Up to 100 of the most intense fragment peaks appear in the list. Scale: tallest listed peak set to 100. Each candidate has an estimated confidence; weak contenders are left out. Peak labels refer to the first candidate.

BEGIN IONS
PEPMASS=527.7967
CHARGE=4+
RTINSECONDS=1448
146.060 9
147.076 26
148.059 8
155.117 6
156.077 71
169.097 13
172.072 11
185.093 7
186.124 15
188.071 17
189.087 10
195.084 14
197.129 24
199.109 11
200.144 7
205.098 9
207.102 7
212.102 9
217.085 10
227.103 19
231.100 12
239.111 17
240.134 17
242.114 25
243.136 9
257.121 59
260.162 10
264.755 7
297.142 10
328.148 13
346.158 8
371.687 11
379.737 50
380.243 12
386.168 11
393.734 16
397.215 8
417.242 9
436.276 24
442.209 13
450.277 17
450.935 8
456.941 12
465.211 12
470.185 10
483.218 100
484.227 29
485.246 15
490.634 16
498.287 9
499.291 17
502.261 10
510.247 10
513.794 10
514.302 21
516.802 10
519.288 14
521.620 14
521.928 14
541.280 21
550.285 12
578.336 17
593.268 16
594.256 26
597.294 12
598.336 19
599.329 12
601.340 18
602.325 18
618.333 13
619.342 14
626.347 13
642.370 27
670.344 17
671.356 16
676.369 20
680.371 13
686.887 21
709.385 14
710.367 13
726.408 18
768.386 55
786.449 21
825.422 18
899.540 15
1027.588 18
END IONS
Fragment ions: y1 at 156.077 | y2 at 257.121 | y3 at 386.168 | y4 at 483.218 | y4 2+ at 242.114 | y7 at 825.422 | y9 2+ at 541.280 | b2 at 186.124 | b7 at 786.449 | b7 2+ at 393.734 | b8 at 899.540 | b8 2+ at 450.277 | b9 at 1027.588 | b9 2+ at 514.302 | b10 2+ at 578.336 | b11 2+ at 642.370 | y2-H2O at 239.111 | y4-H2O at 465.211 | y5-H2O at 593.268 | y5-NH3 at 594.256 | y5-H2O 2+ at 297.142 | y12-H2O 2+ at 726.408 | b2-NH3 at 169.097 | int PET at 328.148 | y4 isotope at 484.227
Interpretation: GKLRSPFLQKQLTQPETH (99%)
Modifications: none
Molecular formula: C94H154N28O27
Precursor mass error: +1.8 ppm
Share of listed intensity explained: 42%
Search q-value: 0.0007
Protein match: Drebrin-like protein (DBNL, Q9UJU6)
Position in protein: 279-296
Organism: Homo sapiens
Precursor neutral mass: 2107.158 Da

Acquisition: Sample origin: Homo sapiens. Healthy donors gave serum before a meal and 3, 5, 7 and 9 h after a meal to follow how microbiota-derived (non-human) peptides in the bloodstream change over time after food intake. Serum peptidomes were searched against a combined human and human-microbiota protein database. Sample details: material: blood serum; clinical group: healthy; extract: endogenous peptides (below 10 kDa ultrafiltrate, C18 desalted). The peptides were not produced by a protease digestion step. The instrument used was Q Exactive HF.